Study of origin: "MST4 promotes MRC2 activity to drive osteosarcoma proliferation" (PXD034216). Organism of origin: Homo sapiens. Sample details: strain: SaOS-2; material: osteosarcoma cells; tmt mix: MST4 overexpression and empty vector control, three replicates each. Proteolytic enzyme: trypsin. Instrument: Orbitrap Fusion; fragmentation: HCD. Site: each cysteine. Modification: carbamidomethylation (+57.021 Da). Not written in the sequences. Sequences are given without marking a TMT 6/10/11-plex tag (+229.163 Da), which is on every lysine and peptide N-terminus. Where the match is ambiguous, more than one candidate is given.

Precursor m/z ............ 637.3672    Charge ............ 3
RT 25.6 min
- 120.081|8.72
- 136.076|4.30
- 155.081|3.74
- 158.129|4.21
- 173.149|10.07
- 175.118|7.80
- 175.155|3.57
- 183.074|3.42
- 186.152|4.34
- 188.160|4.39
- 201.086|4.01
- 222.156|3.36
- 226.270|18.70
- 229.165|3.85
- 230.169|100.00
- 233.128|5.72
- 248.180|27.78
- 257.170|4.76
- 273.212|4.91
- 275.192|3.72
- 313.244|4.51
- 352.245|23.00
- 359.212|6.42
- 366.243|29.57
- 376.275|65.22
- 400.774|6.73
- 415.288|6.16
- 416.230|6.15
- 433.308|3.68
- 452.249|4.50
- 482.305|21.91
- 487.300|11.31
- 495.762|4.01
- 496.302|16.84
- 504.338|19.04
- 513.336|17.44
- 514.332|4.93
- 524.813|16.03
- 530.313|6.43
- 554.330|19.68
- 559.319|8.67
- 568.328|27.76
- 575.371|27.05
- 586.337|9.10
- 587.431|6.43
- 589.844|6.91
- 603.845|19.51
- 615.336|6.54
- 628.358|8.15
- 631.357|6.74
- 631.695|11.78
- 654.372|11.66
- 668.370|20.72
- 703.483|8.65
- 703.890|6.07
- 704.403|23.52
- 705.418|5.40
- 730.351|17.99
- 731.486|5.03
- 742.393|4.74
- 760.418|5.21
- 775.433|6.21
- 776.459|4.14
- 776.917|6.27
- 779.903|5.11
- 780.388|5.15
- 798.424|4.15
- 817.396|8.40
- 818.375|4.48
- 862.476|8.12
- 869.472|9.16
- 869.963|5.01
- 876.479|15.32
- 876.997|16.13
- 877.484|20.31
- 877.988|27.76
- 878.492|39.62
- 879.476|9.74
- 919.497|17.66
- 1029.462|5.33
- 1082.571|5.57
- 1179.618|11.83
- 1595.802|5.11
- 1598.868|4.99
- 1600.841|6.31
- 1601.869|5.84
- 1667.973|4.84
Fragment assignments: 376.275 y1 +K, 504.338 y2 +Q, 575.371 y3 +A, 704.403 y4 +E, 862.476 y6 +SA, 919.497 y7 +G, 1082.571 y8 +Y, 1179.618 y9 +P, 587.431 b1 +K, 731.486 b3 +GS, 366.243 b3(2+), 496.302 b5(2+) +PY, 524.813 b6(2+) +G, 568.328 b7(2+) +S, 603.845 b8(2+) +A, 668.370 b9(2+) +E, 703.890 b10(2+) +A, 487.300 y2-NH3, 559.319 b7-H2O(2+), 703.483 a3, 631.357 prec-H2O(3+), 631.695 prec-NH3(3+), 136.076 imm. Y, 230.169 intact tag
Peptide call: KGSPYGSAEAQK (99%)
PTMs: only the fixed ones
Molecular formula: C76[13C]12H143N18[15N]3O25
Calculated monoisotopic mass: 1909.0878 Da
Explained intensity: 46%
Protein's organism: Homo sapiens
Neutral mass: 1909.080 Da